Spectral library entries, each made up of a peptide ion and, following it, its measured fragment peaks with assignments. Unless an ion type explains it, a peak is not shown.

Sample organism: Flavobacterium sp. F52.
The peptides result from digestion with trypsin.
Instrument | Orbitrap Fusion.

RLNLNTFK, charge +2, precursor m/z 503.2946
-----
[253.168,0.06] b2-NH3
[294.182,0.14] y2
[297.674,0.05] b5-NH3++
[356.705,0.19] b6++
[367.202,0.06] b3-NH3
[377.217,0.10] y3-H2O
[384.237,0.07] b3
[469.324,0.21] a4
[494.284,0.13] p-H2O++
[497.319,0.24] b4
[583.366,0.09] a5
[611.360,0.87] b5
[694.401,0.31] b6-H2O
[695.395,0.18] b6-NH3
[712.407,1.00] b6
[831.476,0.23] y7-H2O
[859.481,0.23] b7
-----
Estimated confidence: 0.95

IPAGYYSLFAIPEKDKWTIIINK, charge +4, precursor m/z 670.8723
-----
[261.157,0.07] y2
[470.218,0.03] int PEKD
[487.324,0.08] y4
[495.620,0.12] y12+++
[495.953,0.18] y12+++ 13C
[502.264,0.05] b5
[552.243,0.10] int PAGYY
[557.311,0.03] y9-NH3++
[598.319,0.05] int PEKDK
[600.404,0.06] y5
[629.872,0.09] y10++
[639.276,0.08] int PAGYYS
[642.597,0.14] y22++++
[642.853,0.31] y22++++ 13C
[643.102,0.18] y22++++ 13C2
[665.323,0.07] b6
[666.374,0.04] p-H2O++++
[666.628,0.03] p-H2O++++ 13C
[694.394,0.04] y11++
[701.451,0.08] y6
[733.918,0.08] y12-H2O++
[734.349,0.12] b7-H2O
[742.924,1.00] y12++
[752.357,0.28] b7
[799.465,0.12] y13++
[799.968,0.18] y13++ 13C
[824.116,0.09] y21+++
[834.985,0.18] y14++
[837.441,0.03] a8
[847.434,0.04] b8-H2O
[848.434,0.04] b8-H2O 13C
[856.461,0.04] y22+++
[865.440,0.23] b8
[887.531,0.03] y7
[908.516,0.14] y15++
[909.021,0.25] y15++ 13C
[1012.507,0.07] b9
[1083.541,0.15] b10
-----
Estimated confidence: 0.99

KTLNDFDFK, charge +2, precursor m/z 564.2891
-----
[294.181,0.45] y2
[409.206,0.16] y3
[440.251,0.11] b4-NH3
[492.171,0.28] int NDFD
[555.276,0.33] p-H2O++
[555.775,0.54] p-NH3++
[556.275,0.81] y4
[572.300,0.18] b5
[671.303,0.16] y5
[768.320,0.13] y6-NH3
[785.343,0.43] y6
[834.395,1.00] b7
[898.430,0.82] y7
[981.455,0.20] b8
[999.475,0.76] y8
-----
Estimated confidence: 0.99

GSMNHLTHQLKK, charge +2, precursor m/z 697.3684
-----
[258.091,0.07] b3-H2O
[276.102,0.16] b3
[365.195,0.07] int NHL
[502.805,0.14] y8++
[503.725,0.21] b9++
[516.351,0.23] y4
[527.199,0.25] b5
[551.260,0.10] b10-H2O++
[615.810,0.13] b11-NH3++
[616.334,0.11] y10-H2O++
[624.313,0.16] b11++
[640.282,0.23] b6
[653.399,0.27] y5
[688.371,1.00] p-H2O++
[741.335,0.27] b7
[754.460,0.31] y6
[1004.607,0.09] y8
[1006.458,0.14] b9
[1119.536,0.10] b10
[1120.538,0.12] b10 13C
-----
Estimated confidence: 0.99

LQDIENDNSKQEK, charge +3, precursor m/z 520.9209
-----
[276.156,0.10] y2
[340.150,0.13] b3-NH3
[357.176,0.21] b3
[386.203,0.09] y3-H2O
[387.187,0.08] y3-NH3
[470.255,0.07] b4
[472.203,0.09] int DIEN
[473.212,0.14] y8-NH3++
[481.726,0.08] y8++
[482.229,0.09] y8++ 13C
[537.245,0.60] y9-H2O++
[546.250,0.54] y9++
[594.280,0.10] y10-NH3++
[602.791,0.37] y10++
[619.342,0.22] y5
[651.291,0.07] y11-H2O++
[651.795,0.16] y11-NH3++
[660.305,1.00] y11++
[715.332,0.31] y12-H2O++
[715.823,0.81] y12-NH3++
[716.322,0.92] y12-NH3++ 13C
[724.333,0.32] y12++
[724.833,0.36] y12++ 13C
[733.381,0.35] y6
[848.414,0.09] y7
[962.452,0.30] y8
[1073.487,0.10] y9-H2O
[1091.497,0.26] y9
-----
Estimated confidence: 0.99

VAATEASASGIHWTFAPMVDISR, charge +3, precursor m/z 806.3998
-----
[325.188,0.21] b4-H2O
[373.168,0.13] int AATE
[409.213,0.12] y7++
[444.730,0.11] y8++
[454.230,0.23] b5-H2O
[472.237,0.23] b5
[589.335,0.13] y5
[682.830,0.19] b14-H2O++
[720.374,0.15] y6
[730.366,0.29] y12++
[749.693,0.12] y21+++
[800.734,0.11] p-NH3+++
[801.072,0.26] p-NH3+++ 13C
[817.417,0.87] y7
[858.913,0.19] y15++
[888.450,0.19] y8
[894.446,0.40] y16++
[928.948,0.11] y17-H2O++
[937.961,0.89] y17++
[973.481,0.96] y18++
[1028.997,0.21] y19-H2O++
[1038.002,0.63] y19++
[1088.524,0.42] y20++
[1089.025,1.00] y20++ 13C
[1124.050,0.96] y21++
[1159.568,0.22] y22++
-----
Estimated confidence: 0.99